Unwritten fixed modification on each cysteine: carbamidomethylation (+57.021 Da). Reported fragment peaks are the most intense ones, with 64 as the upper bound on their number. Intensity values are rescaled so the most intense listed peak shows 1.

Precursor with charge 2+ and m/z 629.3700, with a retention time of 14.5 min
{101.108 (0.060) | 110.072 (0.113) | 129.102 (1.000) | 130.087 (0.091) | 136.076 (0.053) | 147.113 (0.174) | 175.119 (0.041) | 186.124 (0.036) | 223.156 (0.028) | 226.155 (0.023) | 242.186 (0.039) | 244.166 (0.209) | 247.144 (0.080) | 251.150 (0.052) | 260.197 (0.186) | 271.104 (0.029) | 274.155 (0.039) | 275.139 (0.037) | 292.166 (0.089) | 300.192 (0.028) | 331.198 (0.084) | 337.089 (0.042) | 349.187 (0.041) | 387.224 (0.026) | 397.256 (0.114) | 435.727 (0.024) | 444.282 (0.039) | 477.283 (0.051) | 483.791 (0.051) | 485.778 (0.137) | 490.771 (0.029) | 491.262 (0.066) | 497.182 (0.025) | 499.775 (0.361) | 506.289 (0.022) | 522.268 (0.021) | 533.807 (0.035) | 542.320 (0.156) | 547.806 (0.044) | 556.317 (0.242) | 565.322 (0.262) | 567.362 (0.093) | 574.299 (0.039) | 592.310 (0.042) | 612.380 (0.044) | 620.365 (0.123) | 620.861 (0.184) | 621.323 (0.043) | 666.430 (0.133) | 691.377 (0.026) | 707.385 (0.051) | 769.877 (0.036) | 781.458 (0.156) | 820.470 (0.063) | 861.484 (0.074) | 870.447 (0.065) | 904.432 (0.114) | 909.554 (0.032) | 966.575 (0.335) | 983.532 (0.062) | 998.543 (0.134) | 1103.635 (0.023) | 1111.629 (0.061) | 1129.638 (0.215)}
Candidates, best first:
- KYGKDVGLHIK	0.99
Modified residues: none | Calculated mass: 1256.7241 Da | Precursor mass error: +1.1 ppm | Protein match: Serine/threonine-protein kinase PRP4 homolog (PRP4K, Q13523) | Residues: 780-790 | Order not fixed by the main ion series: G7-L8
Interpreted peaks:
* 101.108 = a1
* 110.072 = imm(H)
* 129.102 = y1-18
* 130.087 = y1-17
* 136.076 = imm(Y)
* 147.113 = y1
* 186.124 = int. GK
* 223.156 = int. LH-28
* 242.186 = y2-18
* 251.150 = int. LH
* 260.197 = y2
* 274.155 = b2-18
* 275.139 = b2-17
* 292.166 = b2
* 349.187 = b3
* 397.256 = y3
* 477.283 = b4
* 483.791 = y9^2
* 490.771 = b9-18^2
* 491.262 = b9-17^2
* 499.775 = b9^2
* 547.806 = b10-17^2
* 556.317 = b10^2
* 565.322 = y10^2
* 567.362 = y5
* 574.299 = b5-18
* 592.310 = b5
* 620.365 = precursor-18^2
* 620.861 = precursor-17^2
* 666.430 = y6
* 691.377 = b6
* 781.458 = y7
* 861.484 = b8
* 909.554 = y8
* 966.575 = y9
* 998.543 = b9
* 1111.629 = b10
* 1129.638 = y10

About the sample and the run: Source organism: Homo sapiens. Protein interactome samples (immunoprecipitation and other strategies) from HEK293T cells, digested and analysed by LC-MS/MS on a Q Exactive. Sample conditions: strain: HEK293T; material: cells; treatment: control immunoprecipitation. Protein digestion was performed with trypsin. Peptide fragmentation: HCD.